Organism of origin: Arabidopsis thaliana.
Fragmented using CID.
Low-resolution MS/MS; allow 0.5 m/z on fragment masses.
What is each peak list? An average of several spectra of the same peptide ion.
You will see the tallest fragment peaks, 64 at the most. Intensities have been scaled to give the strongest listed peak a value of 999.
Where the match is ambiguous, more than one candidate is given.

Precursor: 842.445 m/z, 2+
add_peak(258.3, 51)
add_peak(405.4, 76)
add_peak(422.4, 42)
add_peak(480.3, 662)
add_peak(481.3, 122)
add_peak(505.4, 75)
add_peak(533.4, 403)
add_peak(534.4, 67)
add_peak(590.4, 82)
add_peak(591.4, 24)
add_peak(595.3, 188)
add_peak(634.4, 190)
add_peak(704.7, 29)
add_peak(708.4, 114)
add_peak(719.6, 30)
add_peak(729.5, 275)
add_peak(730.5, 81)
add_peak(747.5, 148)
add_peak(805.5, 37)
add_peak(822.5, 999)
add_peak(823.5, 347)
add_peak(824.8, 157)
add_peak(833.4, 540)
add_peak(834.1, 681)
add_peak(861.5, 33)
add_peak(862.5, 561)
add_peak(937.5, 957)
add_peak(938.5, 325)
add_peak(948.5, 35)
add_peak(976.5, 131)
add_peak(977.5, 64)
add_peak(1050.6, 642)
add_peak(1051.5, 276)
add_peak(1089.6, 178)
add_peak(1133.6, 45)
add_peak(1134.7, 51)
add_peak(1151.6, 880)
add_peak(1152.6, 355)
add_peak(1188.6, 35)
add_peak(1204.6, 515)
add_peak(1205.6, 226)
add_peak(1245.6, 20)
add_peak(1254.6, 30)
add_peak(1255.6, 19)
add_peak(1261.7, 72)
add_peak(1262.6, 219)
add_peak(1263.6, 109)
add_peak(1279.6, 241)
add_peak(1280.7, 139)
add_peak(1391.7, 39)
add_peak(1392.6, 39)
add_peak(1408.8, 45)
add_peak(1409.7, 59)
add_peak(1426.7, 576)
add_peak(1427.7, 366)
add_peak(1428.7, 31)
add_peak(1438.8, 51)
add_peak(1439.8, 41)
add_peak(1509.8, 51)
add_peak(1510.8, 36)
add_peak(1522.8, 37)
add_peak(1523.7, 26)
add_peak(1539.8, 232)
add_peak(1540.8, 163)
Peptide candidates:
* (+144.10)-LFQTIDNLDYAAR (near certain)
Elemental formula: C73[13C]3H118N19[15N]O23
Calculated monoisotopic mass: 1682.8750 Da
Explained intensity: 87%
Bonds covered: 11 of 12
Protein: Oxygen-evolving enhancer protein 3-2, chloroplastic (PSBQ2, Q41932)
Stretches of unproven order: Y10-A11
Assigned peaks: {"y7": 822.5, "y8": 937.5, "y10": 1151.6, "y4": 480.3, "y9": 1050.6, "y12": 1426.7, "b6": 862.5, "precursor-H2O^2+": 833.4, "b9": 1204.6, "b3": 533.4, "y12 iso1": 1427.7, "y10 iso1": 1152.6, "y7 iso1": 823.5, "y8 iso1": 938.5, "y9 iso1": 1051.5, "b5-H2O": 729.5, "y11": 1279.6, "b9 iso1": 1205.6, "y11-NH3": 1262.6, "b4": 634.4, "y5": 595.3, "b8": 1089.6, "b5": 747.5, "y11 iso1": 1280.7, "b7": 976.5, "y4 iso1": 481.3, "y6": 708.4, "y11-NH3 iso1": 1263.6, "b2": 405.4, "a3": 505.4, "y11-H2O": 1261.7, "b3 iso1": 534.4, "b7 iso1": 977.5, "y12-NH3": 1409.7, "y10-NH3": 1134.7, "b12": 1509.8, "b1": 258.3, "b11": 1438.8, "y12-H2O": 1408.8, "y10-H2O": 1133.6, "b11 iso1": 1439.8, "y7-NH3": 805.5, "b12 iso1": 1510.8, "a7": 948.5, "a5": 719.6}